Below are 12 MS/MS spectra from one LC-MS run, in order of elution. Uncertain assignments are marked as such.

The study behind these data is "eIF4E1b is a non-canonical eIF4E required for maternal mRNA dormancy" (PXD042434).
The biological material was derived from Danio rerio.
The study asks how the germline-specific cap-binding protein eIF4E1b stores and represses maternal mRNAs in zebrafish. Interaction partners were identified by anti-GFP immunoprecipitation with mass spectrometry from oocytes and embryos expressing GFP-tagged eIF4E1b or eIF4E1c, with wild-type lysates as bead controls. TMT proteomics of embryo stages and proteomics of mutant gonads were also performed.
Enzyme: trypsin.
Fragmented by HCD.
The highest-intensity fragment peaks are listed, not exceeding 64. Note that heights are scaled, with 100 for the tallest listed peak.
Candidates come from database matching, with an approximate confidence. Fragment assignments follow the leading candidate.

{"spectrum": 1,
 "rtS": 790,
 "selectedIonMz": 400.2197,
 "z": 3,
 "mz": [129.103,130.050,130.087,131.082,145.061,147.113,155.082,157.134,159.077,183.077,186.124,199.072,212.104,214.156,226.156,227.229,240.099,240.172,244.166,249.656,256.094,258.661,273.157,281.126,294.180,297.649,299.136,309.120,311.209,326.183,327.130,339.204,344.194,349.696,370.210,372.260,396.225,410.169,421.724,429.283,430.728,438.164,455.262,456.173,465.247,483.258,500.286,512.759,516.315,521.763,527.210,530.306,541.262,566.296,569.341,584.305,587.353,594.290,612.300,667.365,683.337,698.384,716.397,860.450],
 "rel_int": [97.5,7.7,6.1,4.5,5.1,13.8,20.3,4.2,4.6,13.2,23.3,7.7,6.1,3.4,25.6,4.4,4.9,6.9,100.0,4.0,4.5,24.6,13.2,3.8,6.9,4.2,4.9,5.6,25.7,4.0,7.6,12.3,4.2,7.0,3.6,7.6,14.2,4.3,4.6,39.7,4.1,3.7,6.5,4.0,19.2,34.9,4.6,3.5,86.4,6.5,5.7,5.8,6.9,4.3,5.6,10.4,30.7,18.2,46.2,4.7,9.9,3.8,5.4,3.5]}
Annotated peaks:
ion	m/z
y1 +K	147.11
y2 +P	244.17
y3 +K	372.26
y4 +G	429.28
y5 +S	516.32
y5²⁺	258.66
y6 +A	587.35
y6²⁺	294.18
y7 +E	716.40
y9 +GS	860.45
y9²⁺	430.73
b4	339.20
b5 +G	396.23
b6 +S	483.26
b7 +E	612.30
b8 +A	683.34
y1-H2O	129.10
y1-NH3	130.09
y2-H2O	226.16
y5-H2O²⁺	249.66
y6-H2O	569.34
y7-H2O	698.38
y7-H2O²⁺	349.70
y9-H2O²⁺	421.72
b6-H2O	465.25
b7-H2O	594.29
a2	157.13
a3	240.17
a4	311.21
a6	455.26
a7	584.31
internal-AS-CO	131.08
internal-GS	145.06
internal-T(-h2o)A	155.08
internal-AS	159.08
internal-GK	186.12
internal-T(-h2o)AG	212.10
internal-SGK	273.16
internal-T(-h2o)AGS	299.14
internal-ASGK	344.19
internal-SGKP	370.21
Putative peptide: ALT(-h2o)AGSEASGKPK
P(correct): 75%
Close rivals: ALTAGS(-h2o)EASGKPK (5%); anything else (20%)
Positional isomers that this scan does not fully resolve.
Species: Danio rerio

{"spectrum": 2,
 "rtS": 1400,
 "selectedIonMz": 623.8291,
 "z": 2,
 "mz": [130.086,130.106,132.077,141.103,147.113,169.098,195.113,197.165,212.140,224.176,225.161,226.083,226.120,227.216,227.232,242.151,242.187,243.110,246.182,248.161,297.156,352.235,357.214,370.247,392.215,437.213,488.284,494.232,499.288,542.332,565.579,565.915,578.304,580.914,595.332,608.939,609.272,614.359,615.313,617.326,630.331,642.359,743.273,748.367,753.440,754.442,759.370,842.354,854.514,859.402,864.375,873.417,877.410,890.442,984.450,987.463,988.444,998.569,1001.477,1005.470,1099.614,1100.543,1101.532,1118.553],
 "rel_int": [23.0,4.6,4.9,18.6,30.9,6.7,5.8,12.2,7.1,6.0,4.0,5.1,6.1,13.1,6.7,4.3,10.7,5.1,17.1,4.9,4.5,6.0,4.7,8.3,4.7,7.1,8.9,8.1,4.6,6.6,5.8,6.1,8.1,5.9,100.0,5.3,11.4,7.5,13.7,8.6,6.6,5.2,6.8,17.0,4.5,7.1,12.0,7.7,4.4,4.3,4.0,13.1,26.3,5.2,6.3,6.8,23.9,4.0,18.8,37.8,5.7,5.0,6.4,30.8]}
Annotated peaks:
ion	m/z
y1 +K	147.11
y2 +V	246.18
y4 +NQ	488.28
y5 +E	617.33
y6 +M	748.37
y7 +E	877.41
y8 +Q	1005.47
y9 +L	1118.55
b2 +KL	242.19
b3 +Q	370.25
b4 +E	499.29
b5 +M	630.33
b6 +E	759.37
b7 +N	873.42
b7²⁺	437.21
b8 +Q	1001.48
b9 +V	1100.54
y1-NH3	130.09
y3-NH3	357.21
y7-H2O	859.40
y8-H2O	987.46
y8-NH3	988.44
y8-H2O²⁺	494.23
y9-NH3	1101.53
b2-H2O	224.18
b2-NH3	225.16
b3-H2O	352.24
b8-NH3	984.45
parent-NH3²⁺	615.31
internal-LQ	242.15
internal-NQ	243.11
Putative peptide: KLQEMENQVK
P(correct): 99%
Formula: C52H91N15O18S
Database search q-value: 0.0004
Species: Danio rerio

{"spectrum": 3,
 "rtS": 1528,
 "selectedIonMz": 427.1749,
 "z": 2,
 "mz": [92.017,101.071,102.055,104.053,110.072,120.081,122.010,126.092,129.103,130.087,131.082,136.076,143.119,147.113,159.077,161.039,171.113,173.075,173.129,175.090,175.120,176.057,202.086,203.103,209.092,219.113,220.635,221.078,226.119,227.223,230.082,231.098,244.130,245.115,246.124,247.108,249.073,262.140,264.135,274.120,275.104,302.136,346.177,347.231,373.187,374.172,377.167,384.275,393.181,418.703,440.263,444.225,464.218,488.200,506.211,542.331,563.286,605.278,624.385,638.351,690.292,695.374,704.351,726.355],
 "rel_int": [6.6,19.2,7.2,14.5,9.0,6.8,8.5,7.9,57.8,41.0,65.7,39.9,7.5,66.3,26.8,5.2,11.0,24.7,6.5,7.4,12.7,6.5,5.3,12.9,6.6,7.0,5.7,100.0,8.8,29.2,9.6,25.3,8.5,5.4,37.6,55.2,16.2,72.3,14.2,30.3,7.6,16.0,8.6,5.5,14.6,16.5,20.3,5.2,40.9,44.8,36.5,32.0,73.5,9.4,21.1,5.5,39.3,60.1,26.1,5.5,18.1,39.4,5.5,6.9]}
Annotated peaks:
ion	m/z
y1 +K	147.11
y2 +D	262.14
y3 +D	377.17
y4 +E	506.21
y5 +V	605.28
y6 +V	704.35
b2 +C[+45.9877]V	249.07
y1-H2O	129.10
y1-NH3	130.09
y2-H2O	244.13
y2-NH3	245.12
y4-H2O	488.20
a1	122.01
a2	221.08
immonium E	102.06
Putative peptide: C[+45.9877]VVEDDK
P(correct): 90%

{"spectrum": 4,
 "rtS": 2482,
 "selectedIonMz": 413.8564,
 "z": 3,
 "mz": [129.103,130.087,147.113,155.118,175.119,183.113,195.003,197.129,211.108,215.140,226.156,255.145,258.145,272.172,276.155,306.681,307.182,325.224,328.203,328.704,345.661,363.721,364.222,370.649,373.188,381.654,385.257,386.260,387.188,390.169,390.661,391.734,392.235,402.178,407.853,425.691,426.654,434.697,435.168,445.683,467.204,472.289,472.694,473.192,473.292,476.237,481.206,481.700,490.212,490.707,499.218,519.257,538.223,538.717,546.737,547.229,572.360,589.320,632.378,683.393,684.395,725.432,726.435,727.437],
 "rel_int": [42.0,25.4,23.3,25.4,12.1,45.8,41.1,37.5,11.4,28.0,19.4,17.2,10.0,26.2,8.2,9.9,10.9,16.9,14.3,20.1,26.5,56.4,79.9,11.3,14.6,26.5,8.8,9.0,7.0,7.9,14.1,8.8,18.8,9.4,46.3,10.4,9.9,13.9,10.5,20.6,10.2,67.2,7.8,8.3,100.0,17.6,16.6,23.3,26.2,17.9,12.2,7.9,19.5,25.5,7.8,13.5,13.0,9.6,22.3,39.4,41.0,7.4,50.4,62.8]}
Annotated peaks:
ion	m/z
y1 +K	147.11
y2 +E	276.16
y4 +M(ox)D	538.22
y6²⁺ +SD	370.65
b2 +LT	215.14
y1-H2O	129.10
y1-NH3	130.09
y2-H2O	258.15
b2-H2O	197.13
parent-H2O³⁺	407.85
Putative peptide: LTGIDSDM(ox)DEK
P(correct): 15%
Close rivals: ELEAAIDQANK with a calcium ion in place of two protons (+37.947 Da) (unlocalised) (15%); anything else (70%)
Another sequence also explains some of the peaks.

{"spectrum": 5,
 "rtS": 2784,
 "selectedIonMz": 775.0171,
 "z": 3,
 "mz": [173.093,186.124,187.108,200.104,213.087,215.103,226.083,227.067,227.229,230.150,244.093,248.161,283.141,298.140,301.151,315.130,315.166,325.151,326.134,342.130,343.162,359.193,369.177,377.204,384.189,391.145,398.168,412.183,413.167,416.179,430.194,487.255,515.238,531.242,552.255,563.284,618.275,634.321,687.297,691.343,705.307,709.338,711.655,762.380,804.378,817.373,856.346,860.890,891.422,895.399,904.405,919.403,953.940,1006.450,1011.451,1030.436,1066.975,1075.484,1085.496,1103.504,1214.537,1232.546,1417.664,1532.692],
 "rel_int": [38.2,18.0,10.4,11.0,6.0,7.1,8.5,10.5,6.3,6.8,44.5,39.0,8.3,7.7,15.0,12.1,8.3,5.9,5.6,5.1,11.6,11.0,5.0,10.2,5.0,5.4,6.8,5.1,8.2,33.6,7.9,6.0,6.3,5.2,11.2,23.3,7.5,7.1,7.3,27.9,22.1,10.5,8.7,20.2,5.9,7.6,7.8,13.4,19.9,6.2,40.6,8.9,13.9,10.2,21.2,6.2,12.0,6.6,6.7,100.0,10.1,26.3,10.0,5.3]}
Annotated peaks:
ion	m/z
y2 +TK	248.16
y3 +E	377.20
y4 +W	563.28
y5 +A	634.32
y6 +G	691.34
y7 +A	762.38
y8 +E	891.42
y9 +D	1006.45
y10 +P	1103.50
y10²⁺	552.26
y11 +E	1232.55
y13 +GK	1417.66
y13²⁺	709.34
y14 +D	1532.69
y15²⁺ +T	817.37
y16²⁺ +S	860.89
y17²⁺ +S	904.41
y18²⁺ +V	953.94
y19²⁺ +D	1011.45
y20²⁺ +Q	1075.48
b2 +TA	173.09
b3 +Q	301.15
b4 +D	416.18
y2-H2O	230.15
y3-H2O	359.19
y10-H2O	1085.50
y11-H2O	1214.54
y17-H2O²⁺	895.40
y20-NH3²⁺	1066.98
b3-H2O	283.14
b4-H2O	398.17
internal-GK	186.12
internal-VS	187.11
internal-AQ	200.10
internal-PD	213.09
internal-DV	215.10
internal-QD	244.09
internal-AQD	315.13
internal-GKE	315.17
internal-EPD	342.13
internal-QDV	343.16
internal-SSTD	391.15
internal-PDEA	413.17
internal-QDVS	430.19
Putative peptide: TAQDVSSTDGKEPDEAGAWETK picked at isotope +1
P(correct): 99%
Formula: C96H148N26O41
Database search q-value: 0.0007
Species: Danio rerio

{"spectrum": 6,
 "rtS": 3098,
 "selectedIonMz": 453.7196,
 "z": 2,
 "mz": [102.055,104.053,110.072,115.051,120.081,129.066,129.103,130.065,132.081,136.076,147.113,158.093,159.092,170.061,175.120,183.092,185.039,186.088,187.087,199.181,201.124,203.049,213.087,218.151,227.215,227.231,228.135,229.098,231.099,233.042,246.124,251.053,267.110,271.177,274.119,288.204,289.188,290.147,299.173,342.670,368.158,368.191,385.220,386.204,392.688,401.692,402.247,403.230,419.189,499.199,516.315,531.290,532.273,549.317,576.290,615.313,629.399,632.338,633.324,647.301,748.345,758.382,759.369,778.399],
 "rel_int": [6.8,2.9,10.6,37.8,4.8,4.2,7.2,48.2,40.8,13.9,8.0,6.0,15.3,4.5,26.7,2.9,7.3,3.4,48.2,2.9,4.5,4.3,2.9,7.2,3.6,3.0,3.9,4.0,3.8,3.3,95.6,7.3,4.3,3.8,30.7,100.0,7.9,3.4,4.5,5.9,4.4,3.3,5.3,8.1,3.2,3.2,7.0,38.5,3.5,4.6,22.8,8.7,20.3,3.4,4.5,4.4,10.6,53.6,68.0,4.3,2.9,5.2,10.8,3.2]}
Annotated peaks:
ion	m/z
y1 +R	175.12
y2 +L	288.20
y3 +N(deam)	403.23
y4 +E	532.27
y5 +T	633.32
b2 +SW	274.12
y1-NH3	158.09
y2-NH3	271.18
y3-H2O	385.22
y3-NH3	386.20
y5-H2O	615.31
y6-NH3²⁺	401.69
a2	246.12
internal-TE-H2O	213.09
internal-TE	231.10
immonium E	102.06
immonium W	159.09
Putative peptide: SWTEN(deam)LR
P(correct): 99%
Formula: C39H59N11O14
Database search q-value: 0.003
Species: Danio rerio

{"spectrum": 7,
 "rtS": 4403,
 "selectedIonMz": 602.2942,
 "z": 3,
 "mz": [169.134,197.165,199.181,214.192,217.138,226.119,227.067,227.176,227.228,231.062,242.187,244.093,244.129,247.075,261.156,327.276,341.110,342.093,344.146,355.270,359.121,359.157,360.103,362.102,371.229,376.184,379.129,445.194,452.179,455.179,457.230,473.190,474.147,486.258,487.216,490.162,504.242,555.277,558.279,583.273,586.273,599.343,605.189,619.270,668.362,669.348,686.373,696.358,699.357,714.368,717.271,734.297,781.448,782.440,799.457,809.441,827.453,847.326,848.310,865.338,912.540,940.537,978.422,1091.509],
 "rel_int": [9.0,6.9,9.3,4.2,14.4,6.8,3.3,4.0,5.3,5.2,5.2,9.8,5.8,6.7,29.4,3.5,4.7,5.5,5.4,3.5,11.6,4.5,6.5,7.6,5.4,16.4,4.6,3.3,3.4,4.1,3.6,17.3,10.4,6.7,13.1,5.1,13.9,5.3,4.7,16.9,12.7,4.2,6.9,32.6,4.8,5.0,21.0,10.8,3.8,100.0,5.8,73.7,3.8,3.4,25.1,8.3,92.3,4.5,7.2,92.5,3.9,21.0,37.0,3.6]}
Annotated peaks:
ion	m/z
y2 +NK	261.16
y3 +N(deam)	376.18
y4 +Q	504.24
y5 +D	619.27
y6 +D	734.30
y7 +M	865.34
y8 +I	978.42
y9 +L	1091.51
b2 +KL	242.19
b3 +E	371.23
b4 +D	486.26
b6 +DI	714.37
b7 +L	827.45
b8 +I	940.54
y2-NH3	244.13
y3-NH3	359.16
y4-NH3	487.22
y6-NH3	717.27
y7-H2O	847.33
y7-NH3	848.31
b5-H2O	583.27
b6-H2O	696.36
b7-H2O	809.44
a2	214.19
a6	686.37
a7	799.46
a8	912.54
internal-IL-CO	199.18
internal-IL	227.18
internal-DD	231.06
internal-DQ	244.09
internal-MD	247.08
internal-EDD-H2O	342.09
internal-DDI	344.15
internal-DDQ	359.12
internal-EDD	360.10
internal-MDD	362.10
internal-DDIL	457.23
internal-LEDD	473.19
internal-DDQN(deam)	474.15
internal-MDDQ	490.16
Putative peptide: KLEDDILIMDDQN(deam)NK
P(correct): 95%
Formula: C75H125N19O30S
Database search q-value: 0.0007
Species: Danio rerio

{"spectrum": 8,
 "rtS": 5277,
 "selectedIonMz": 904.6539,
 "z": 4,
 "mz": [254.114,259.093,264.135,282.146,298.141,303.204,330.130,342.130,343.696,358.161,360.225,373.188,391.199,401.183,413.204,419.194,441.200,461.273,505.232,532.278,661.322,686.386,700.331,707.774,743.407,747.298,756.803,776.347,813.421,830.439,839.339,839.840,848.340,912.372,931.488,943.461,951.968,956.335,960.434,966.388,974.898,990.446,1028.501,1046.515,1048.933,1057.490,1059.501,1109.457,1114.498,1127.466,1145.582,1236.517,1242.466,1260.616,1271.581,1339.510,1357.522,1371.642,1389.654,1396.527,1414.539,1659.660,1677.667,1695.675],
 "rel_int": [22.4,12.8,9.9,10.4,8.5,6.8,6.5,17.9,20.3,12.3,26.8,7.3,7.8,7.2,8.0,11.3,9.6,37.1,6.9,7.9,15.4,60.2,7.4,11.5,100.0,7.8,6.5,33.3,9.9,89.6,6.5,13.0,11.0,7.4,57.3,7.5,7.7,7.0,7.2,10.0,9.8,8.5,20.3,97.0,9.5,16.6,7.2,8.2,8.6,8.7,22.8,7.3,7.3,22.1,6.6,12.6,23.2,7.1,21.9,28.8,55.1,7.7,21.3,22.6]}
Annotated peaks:
ion	m/z
y3 +GVK	303.20
y4 +G	360.23
y5 +T	461.27
y7 +PQ	686.39
y7²⁺	343.70
y8 +G	743.41
y9 +S	830.44
y10 +T	931.49
y11 +D	1046.52
y12 +V	1145.58
y13 +D	1260.62
y14 +E	1389.65
b2 +EE	259.09
b8	912.37
b10 +SQ	1127.47
b12 +DD	1357.52
b13 +G	1414.54
b13²⁺	707.77
b16 +PPS	1695.68
b16²⁺	848.34
y11-H2O	1028.50
y14-H2O	1371.64
y19-H2O²⁺	951.97
b3-H2O	342.13
b4-H2O	441.20
b10-H2O	1109.46
b12-H2O	1339.51
b13-H2O	1396.53
b14-H2O²⁺	747.30
b16-H2O	1677.67
b16-H2O²⁺	839.34
b19-H2O²⁺	974.90
internal-PPS-H2O	264.14
internal-PPS	282.15
internal-DVD	330.13
internal-LED	358.16
internal-PSSF	419.19
internal-FLED	505.23
internal-PSSFL	532.28
internal-PSSFLE	661.32
b16-H2O²⁺+i	839.84
Putative peptide: EETVNSHN(deam)SQDDGPPSPSSFLEDVDTSGPQTGGVK
P(correct): 50%
Close rivals: EETVN(deam)SHNSQDDGPPSPSSFLEDVDTSGPQTGGVK (40%)
Positional isomers that this scan does not fully resolve.
Species: Danio rerio

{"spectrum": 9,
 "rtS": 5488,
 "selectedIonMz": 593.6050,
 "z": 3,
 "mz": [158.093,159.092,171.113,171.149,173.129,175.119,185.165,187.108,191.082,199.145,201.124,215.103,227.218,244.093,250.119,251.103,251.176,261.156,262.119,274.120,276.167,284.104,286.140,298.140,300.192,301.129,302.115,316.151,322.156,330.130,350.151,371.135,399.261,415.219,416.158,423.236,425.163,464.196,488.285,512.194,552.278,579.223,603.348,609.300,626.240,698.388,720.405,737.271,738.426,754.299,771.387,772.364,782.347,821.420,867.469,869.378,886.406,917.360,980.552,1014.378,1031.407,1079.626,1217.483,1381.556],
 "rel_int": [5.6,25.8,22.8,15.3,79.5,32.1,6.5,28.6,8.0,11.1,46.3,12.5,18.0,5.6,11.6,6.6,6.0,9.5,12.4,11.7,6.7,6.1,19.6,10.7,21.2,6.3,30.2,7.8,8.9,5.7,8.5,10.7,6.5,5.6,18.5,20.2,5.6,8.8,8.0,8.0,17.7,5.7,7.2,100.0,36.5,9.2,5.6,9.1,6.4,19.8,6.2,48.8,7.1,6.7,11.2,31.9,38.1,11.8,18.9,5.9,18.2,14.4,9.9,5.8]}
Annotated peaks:
ion	m/z
y1 +R	175.12
y3 +TC[+45.9877]	425.16
y4 +S	512.19
y5 +N	626.24
y6 +Q	754.30
y7 +Y	917.36
y8 +N	1031.41
y9 +W	1217.48
b2 +SI	201.12
b3 +V	300.19
b4 +V	399.26
y1-NH3	158.09
y6-NH3	737.27
y8-NH3	1014.38
a2	173.13
internal-YWN	464.20
immonium W	159.09
Putative peptide: SIVVYWNYQNSTC[+45.9877]R
P(correct): 90%
Species: Achromobacter lyticus

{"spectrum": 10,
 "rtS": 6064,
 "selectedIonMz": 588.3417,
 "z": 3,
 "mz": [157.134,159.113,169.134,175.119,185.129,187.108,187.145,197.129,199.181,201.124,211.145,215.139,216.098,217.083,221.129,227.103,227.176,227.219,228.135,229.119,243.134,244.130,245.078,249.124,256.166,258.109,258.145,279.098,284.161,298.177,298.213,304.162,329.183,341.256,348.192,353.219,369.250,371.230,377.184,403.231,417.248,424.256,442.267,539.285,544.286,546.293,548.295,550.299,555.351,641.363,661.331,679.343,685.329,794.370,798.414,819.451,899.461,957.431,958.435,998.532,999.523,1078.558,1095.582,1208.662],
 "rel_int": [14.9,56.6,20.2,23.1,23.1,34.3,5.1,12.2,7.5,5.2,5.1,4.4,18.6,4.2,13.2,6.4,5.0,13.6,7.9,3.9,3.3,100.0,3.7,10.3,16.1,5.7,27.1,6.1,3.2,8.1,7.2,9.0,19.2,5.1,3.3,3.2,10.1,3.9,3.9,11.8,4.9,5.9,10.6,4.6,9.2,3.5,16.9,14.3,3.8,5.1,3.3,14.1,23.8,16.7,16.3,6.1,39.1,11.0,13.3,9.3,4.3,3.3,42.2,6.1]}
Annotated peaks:
ion	m/z
y1 +R	175.12
y6	685.33
y7 +L	798.41
y8 +T	899.46
y9 +V	998.53
y10 +P	1095.58
y10²⁺	548.30
y11 +L	1208.66
b2 +SV	187.11
b3 +A	258.15
b4 +L	371.23
b5 +A	442.27
b6 +I	555.35
y10-NH3	1078.56
y10-H2O²⁺	539.29
b4-H2O	353.22
b5-H2O	424.26
a2	159.11
internal-ALA	256.17
internal-PVT	298.18
internal-LAI	298.21
internal-ALAI	369.25
Putative peptide: SVALAILPVTLDT(-h2o)PTNR
P(correct): 45%
Close rivals: SVALAILPVTLDTPT(-h2o)NR (20%); SVALAILPVTLD(-h2o)TPTNR (20%)
Positional isomers that this scan does not fully resolve.

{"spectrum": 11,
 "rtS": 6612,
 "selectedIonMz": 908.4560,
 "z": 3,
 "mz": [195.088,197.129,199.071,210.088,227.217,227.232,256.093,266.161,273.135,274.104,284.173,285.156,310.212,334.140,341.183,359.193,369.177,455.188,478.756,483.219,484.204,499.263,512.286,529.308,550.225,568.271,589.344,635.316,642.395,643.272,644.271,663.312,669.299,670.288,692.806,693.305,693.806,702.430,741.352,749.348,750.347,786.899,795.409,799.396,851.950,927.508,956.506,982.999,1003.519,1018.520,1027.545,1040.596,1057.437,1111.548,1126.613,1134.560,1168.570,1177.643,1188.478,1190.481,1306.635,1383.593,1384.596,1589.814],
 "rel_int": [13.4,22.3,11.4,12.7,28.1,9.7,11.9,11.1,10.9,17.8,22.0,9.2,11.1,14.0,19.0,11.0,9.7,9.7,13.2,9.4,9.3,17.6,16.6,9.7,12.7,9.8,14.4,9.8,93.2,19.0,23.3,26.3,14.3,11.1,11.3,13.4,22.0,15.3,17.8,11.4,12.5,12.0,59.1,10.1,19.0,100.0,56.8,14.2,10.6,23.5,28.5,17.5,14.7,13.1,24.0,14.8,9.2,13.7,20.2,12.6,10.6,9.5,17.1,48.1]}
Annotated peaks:
ion	m/z
y2 +HK	284.17
y4 +SQ	499.26
y8	927.51
y9 +L	1040.60
y10 +H	1177.64
y14	1589.81
y14²⁺	795.41
y15²⁺ +L	851.95
y17²⁺ +DF	983.00
y18²⁺ +A	1018.52
y19²⁺ +W	1111.55
y20²⁺ +N	1168.57
b3 +ESG	274.10
y2-H2O	266.16
y9-NH3²⁺	512.29
y14-NH3²⁺	786.90
b2-H2O	199.07
b3-H2O	256.09
b4-H2O	369.18
b5-H2O	483.22
b5-NH3	484.20
b6-H2O	669.30
b6-NH3	670.29
internal-GLN	285.16
internal-ADF	334.14
internal-PEGEH	550.23
internal-PEGEHL	663.31
Putative peptide: ESGLNWADFLPEGEHLPAFISQHK picked at isotope +1
P(correct): 90%
Formula: C125H180N32O37
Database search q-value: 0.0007
Species: Danio rerio

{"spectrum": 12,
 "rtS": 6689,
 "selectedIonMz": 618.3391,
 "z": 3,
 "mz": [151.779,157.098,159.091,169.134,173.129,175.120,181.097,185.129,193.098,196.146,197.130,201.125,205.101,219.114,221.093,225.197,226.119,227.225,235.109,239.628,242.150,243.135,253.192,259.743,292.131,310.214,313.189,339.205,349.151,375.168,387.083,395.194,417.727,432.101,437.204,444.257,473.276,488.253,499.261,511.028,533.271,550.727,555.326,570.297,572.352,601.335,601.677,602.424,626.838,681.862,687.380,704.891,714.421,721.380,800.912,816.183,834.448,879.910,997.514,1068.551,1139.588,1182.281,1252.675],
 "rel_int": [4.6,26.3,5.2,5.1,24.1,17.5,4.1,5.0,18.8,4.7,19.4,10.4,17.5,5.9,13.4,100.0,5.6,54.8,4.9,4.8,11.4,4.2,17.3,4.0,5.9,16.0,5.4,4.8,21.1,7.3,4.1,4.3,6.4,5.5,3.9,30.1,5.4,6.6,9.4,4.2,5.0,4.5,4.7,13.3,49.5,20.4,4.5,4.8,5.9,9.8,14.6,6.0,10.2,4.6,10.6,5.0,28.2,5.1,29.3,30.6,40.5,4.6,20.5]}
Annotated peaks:
ion	m/z
y1 +R	175.12
y4 +PTA	444.26
y5 +K	572.35
y6 +D	687.38
y7 +F	834.45
y7²⁺	417.73
y8 +Y	997.51
y8²⁺	499.26
y9 +A	1068.55
y10 +A	1139.59
y10²⁺	570.30
y11 +L	1252.68
y11²⁺	626.84
y14²⁺ +GYQ	800.91
b2 +(+26)-LL	253.19
b3 +G	310.21
b4 +Y	473.28
b5 +Q	601.34
b6 +L	714.42
y5-NH3	555.33
y12-H2O²⁺	681.86
a2	225.20
internal-LA	185.13
internal-GY-CO	193.10
internal-GY	221.09
internal-AY	235.11
internal-QL	242.15
internal-YQ	292.13
internal-QLA	313.19
internal-GYQ	349.15
internal-FDKP	488.25
Putative peptide: (+26)-LLGYQLAAYFDKPTAR
P(correct): 80%
Close rivals: anything else (20%)